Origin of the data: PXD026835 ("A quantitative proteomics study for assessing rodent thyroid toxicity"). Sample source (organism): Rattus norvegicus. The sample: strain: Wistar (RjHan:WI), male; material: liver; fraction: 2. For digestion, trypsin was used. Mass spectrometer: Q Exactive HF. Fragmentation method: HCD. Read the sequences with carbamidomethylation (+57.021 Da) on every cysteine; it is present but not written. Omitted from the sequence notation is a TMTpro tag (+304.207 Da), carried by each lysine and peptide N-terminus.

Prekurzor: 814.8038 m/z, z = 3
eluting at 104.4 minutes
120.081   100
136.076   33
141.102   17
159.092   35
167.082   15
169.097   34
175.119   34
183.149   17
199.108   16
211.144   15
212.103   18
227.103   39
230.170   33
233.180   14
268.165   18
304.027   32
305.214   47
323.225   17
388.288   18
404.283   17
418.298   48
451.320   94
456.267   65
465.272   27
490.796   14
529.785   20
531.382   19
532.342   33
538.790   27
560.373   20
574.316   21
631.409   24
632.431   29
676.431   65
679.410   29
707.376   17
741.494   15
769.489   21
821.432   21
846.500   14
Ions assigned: imm F 120.081 | cleaved tag 305.214 | y1 451.320 | b3 560.373 | b4 631.409 | y3 676.431 | b7 846.500
Proposed sequence: AALAGGTTM[Oxidation]IIDFAIPQK (90%)
PTMs: oxidation on M9
Molecular formula: C98[13C]14H186N22[15N]4O31S
Error: +1.9 ppm
Matched intensity: 31%
Bond coverage: 5 of 17
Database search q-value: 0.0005
Source protein: Dihydropyrimidinase (Dpys, Q63150)
Residues: 89-106
Organism: Rattus norvegicus
Observed mass: 2441.390 Da